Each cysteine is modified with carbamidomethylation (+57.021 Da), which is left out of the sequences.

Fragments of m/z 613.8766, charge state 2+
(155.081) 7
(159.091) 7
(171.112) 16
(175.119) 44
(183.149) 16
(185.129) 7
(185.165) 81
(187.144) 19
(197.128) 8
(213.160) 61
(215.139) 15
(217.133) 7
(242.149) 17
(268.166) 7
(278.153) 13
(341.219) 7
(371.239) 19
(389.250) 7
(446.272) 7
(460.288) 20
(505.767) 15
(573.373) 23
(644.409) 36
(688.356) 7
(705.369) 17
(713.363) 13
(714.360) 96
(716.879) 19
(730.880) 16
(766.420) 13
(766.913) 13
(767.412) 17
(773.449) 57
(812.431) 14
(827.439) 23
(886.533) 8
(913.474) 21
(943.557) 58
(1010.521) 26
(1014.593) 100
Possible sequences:
1. VLAGLEALATLR (prob. 99%)
Modifications: none
Matched intensity: 62%
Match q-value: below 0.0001
Protein's organism: Ruegeria pomeroyi
What each peak is: int. GL 171.112, y1 175.119, int. LA 185.129, a2 185.165, int. TL-CO 187.144, int. TL-H2O 197.128, b2 213.160, int. TL 215.139, int. LAG 242.149, b4 341.219, y3-H2O 371.239, y3 389.250, y4 460.288, y5 573.373, y6 644.409, y7 773.449, y8 886.533, y9 943.557, y10 1014.593

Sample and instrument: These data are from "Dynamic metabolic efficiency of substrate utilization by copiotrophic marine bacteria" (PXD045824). The study covers Alteromonas macleodii and Ruegeria pomeroyi DSS-3. Protein cleavage by trypsin. The instrument in this experiment was Orbitrap Fusion.